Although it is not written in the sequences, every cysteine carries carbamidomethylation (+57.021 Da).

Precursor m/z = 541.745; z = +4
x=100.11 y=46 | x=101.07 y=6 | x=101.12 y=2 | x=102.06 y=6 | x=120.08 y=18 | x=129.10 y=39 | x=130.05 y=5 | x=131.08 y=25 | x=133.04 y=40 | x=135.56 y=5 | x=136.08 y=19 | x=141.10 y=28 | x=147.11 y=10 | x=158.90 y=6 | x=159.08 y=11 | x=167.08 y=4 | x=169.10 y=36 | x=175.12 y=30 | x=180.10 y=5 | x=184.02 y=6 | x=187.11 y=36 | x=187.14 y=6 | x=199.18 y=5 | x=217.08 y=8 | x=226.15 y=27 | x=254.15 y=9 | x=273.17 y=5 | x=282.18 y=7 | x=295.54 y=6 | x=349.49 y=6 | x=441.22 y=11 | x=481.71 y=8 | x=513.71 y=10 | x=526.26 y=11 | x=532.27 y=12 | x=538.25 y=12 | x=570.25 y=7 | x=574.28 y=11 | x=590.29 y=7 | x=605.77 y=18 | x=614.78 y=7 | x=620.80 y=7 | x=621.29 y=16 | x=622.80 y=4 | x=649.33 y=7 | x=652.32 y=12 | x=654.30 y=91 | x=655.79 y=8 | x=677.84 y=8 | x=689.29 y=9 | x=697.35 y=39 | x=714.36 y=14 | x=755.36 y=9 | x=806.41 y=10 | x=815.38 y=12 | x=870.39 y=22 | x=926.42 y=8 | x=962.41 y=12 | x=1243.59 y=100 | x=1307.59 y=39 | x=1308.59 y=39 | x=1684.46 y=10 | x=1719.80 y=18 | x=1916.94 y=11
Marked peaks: immonium Q = 101.07, immonium E = 102.06, immonium C(cam) = 133.04, immonium Y = 136.08, a2 = 141.10, b2 = 169.10, y1 = 175.12, internal PAL = 282.18, y3 = 441.22, y7-CH4SO²⁺ = 481.71, y7²⁺ = 513.71, y8-CH4SO²⁺ = 538.25, y8²⁺ = 570.25, y9²⁺ = 605.77, y5-CH4SO = 652.32, y10²⁺ = 654.30, b7 = 697.35, y6-CH4SO = 815.38, y7-CH4SO = 962.41, y10-CH4SO = 1243.59, y10 = 1307.59, y10+i = 1308.59
Candidate: APKPSSECPALM(ox)YM(ox)QHER - 90%
PTMs: oxidation on M12 and oxidation on M14
Elemental formula: C90H142N26O30S3
Intensity explained: 54%
Bond coverage: 8 of 17
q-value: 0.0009
From protein: MIP06742p (C4JC98)
Location: 190-207
Organism: Drosophila melanogaster

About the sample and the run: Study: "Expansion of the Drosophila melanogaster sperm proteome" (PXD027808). The sample was prepared from Drosophila melanogaster. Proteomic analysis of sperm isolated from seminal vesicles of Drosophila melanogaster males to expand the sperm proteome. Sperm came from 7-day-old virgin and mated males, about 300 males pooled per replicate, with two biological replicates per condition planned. The sample: strain: w1118; material: sperm from seminal vesicles; time: 7 days old; medium: cornmeal medium. Digestion: trypsin. What were the spectra measured on? Q Exactive.